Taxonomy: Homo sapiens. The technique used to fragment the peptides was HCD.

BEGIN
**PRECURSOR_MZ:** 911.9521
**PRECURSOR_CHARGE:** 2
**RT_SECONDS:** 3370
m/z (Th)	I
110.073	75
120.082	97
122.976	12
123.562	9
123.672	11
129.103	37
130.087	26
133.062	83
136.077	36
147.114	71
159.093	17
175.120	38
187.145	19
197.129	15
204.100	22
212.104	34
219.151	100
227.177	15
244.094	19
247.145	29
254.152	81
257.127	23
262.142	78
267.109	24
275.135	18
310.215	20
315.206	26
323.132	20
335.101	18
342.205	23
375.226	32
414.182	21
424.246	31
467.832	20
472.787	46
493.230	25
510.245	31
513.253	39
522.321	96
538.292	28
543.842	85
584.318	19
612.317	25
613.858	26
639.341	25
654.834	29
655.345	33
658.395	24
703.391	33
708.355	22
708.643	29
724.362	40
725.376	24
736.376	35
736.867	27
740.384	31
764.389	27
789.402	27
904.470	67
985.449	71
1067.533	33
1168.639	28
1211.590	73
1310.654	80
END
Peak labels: y(1) 147.114, y(2) 262.142, y(3) 375.226, y(4) 538.292, y(5) 639.341, y(6) 740.384, y(10) 1211.590, y(11) 1310.654, y(12)^2+ 724.362, b(2) 247.145, b(4) 513.253, b(5) 612.317, y(1)-18 129.103, y(1)-17 130.087, a(2) 219.151, int FEH 414.182, int TYLD 493.230, H immonium 110.073, F immonium 120.082, Y immonium 136.077
First choice: VFEHVDQDLTTYLDK, 99%
Chemical formula: C82H123N19O28 | Calculated monoisotopic mass: 1821.8785 Da | Matched intensity: 41% | Cleavages seen: 10 of 14 | Source protein: Cyclin-dependent kinase 6 (CDK6, Q00534) | Order not shown by the fragments: V1-F2, D6-L9